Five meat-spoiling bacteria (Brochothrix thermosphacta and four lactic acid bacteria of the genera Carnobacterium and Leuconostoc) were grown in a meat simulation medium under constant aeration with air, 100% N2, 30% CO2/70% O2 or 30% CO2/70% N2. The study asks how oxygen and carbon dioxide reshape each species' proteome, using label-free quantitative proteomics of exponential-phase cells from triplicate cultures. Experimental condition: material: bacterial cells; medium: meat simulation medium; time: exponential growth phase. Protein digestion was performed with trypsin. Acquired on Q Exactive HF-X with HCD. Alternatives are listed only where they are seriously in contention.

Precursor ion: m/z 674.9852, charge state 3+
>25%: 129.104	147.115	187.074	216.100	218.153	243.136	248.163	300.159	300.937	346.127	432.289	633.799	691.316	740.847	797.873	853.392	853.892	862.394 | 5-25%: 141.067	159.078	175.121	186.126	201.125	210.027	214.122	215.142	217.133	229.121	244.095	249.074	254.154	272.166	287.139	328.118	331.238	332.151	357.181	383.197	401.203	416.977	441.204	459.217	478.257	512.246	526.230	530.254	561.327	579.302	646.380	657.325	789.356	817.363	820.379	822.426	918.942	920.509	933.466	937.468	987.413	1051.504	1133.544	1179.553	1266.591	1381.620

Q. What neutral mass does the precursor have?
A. The calculation (m/z − 1.00728) × 3 returns 2021.934 Da.

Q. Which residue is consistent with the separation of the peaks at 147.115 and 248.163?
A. Observed difference: 101.048. Matching residue: threonine (T). Residue mass: 101.048.

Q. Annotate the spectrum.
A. y1 +K 147.115, y2 +T 248.163, y4 +TE 478.257, y5 +T 579.302, y7 +DK 822.426, y8 +D 937.468, y9 +N 1051.504, y10 +Q 1179.553, y11 +S 1266.591, y11 2+ 633.799, y12 +D 1381.620, y12 2+ 691.316, y13 2+ +V 740.847, y14 2+ +N 797.873, y15 2+ +E 862.394, y16 2+ +L 918.942, b2 +AD 187.074, b3 +L 300.159, y1-H2O 129.104, y14-NH3 2+ 789.356, y15-H2O 2+ 853.392, y15-NH3 2+ 853.892, a2 159.078, a3 272.166, NV-CO internal 186.126, DL-CO internal 201.125, NV internal 214.122, LE-CO internal 215.142, SQ internal 216.100, DL internal 229.121, LE internal 243.136, EN internal 244.095, TTE internal 332.151, LEN internal 357.181

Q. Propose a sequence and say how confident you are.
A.
- ADLENVDSQNDDKTTETK - 99%

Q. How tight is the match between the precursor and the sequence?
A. The calculated m/z comes out at 674.9748, for an error of +15.4 ppm.

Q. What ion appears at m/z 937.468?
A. Peak m/z 937.468 -> y8: the last 8 residues (DDKTTETK), charge 1+.